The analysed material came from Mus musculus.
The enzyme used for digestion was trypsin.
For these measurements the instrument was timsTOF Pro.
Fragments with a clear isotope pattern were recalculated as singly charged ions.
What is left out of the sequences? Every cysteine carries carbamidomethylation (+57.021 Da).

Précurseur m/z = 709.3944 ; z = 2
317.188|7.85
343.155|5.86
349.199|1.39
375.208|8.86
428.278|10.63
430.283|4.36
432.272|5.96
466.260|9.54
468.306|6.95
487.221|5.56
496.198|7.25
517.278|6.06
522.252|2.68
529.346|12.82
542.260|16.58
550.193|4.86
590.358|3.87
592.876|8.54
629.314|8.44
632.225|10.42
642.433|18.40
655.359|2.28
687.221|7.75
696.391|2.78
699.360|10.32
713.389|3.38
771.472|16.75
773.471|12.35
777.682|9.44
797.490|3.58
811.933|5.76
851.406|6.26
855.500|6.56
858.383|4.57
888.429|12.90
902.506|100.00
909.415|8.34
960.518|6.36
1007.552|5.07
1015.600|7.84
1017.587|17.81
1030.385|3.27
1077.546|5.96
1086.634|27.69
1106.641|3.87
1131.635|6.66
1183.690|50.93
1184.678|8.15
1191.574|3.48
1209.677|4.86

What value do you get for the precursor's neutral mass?
A neutral mass of 1416.774 Da follows from (m/z − 1.00728) × 2.

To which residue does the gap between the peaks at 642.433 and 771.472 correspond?
The gap equals 129.039 and corresponds to glutamate (E), which has a residue mass of 129.043.

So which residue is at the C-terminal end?
R (arginine).

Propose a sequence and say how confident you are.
{"SFPALMELVLAAR": "99%"}

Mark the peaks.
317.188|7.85 ?
343.155|5.86 ?
349.199|1.39 ?
375.208|8.86 ?
428.278|10.63 ?
430.283|4.36 y4
432.272|5.96 ?
466.260|9.54 ?
468.306|6.95 ?
487.221|5.56 ?
496.198|7.25 ?
517.278|6.06 ?
522.252|2.68 ?
529.346|12.82 y5
542.260|16.58 ?
550.193|4.86 ?
590.358|3.87 ?
592.876|8.54 ?
629.314|8.44 b6-H2O
632.225|10.42 ?
642.433|18.40 y6
655.359|2.28 ?
687.221|7.75 ?
696.391|2.78 ?
699.360|10.32 ?
713.389|3.38 ?
771.472|16.75 y7
773.471|12.35 ?
777.682|9.44 ?
797.490|3.58 ?
811.933|5.76 ?
851.406|6.26 ?
855.500|6.56 ?
858.383|4.57 ?
888.429|12.90 ?
902.506|100.00 y8
909.415|8.34 ?
960.518|6.36 ?
1007.552|5.07 ?
1015.600|7.84 y9
1017.587|17.81 ?
1030.385|3.27 ?
1077.546|5.96 ?
1086.634|27.69 y10
1106.641|3.87 ?
1131.635|6.66 ?
1183.690|50.93 y11
1184.678|8.15 ?
1191.574|3.48 ?
1209.677|4.86 ?